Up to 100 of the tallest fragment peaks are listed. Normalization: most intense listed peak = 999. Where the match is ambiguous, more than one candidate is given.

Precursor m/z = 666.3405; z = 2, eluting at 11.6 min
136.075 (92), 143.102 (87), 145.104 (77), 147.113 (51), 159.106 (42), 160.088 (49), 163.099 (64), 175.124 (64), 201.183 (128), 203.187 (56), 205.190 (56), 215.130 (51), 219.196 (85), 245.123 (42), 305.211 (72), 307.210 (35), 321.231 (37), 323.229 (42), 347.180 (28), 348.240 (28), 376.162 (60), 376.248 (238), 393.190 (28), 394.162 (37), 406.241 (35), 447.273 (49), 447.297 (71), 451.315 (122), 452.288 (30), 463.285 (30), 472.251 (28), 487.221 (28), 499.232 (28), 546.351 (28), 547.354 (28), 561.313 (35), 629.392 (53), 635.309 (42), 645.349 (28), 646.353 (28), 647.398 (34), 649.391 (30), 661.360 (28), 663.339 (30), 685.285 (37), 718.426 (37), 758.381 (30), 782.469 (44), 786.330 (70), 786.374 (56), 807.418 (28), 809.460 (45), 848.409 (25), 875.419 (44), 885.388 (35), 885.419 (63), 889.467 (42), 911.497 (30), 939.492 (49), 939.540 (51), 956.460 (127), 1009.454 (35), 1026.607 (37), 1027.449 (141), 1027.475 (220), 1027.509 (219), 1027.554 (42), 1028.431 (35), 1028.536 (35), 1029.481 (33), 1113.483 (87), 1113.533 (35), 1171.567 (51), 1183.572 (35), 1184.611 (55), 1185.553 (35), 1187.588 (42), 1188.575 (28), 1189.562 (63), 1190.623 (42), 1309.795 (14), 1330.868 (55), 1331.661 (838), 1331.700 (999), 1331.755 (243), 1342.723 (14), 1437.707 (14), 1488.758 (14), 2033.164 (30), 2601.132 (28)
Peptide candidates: {"(+304.21)-AAVTYEMSR": "strong"}
PTMs: an iTRAQ 8-plex tag on the N-terminus | Calculated mass: 1330.6858 Da | Precursor mass error: -14.5 ppm | Bonds covered: 5 of 8 | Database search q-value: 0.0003 | Protein match: Protein TRIGALACTOSYLDIACYLGLYCEROL 4, chloroplastic (Ahy_A09g045325, A0A445BM58) | Protein positions: 251-259 | Species: Arachis hypogaea
Ions assigned: {"b1": 376.248, "y8": 956.460, "Imm-Y": 136.075, "whole tag": 305.211, "y6": 786.330, "y7": 885.419, "y3-NH3": 376.162, "b4-H2O": 629.392, "b6": 939.492, "y2-NH3": 245.123, "y5": 685.285, "b4": 647.398, "b3": 546.351, "y3": 393.190}

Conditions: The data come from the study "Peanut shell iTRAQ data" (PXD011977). Species: Arachis hypogaea. Peptides were generated by digestion with trypsin. Instrument | TripleTOF 5600.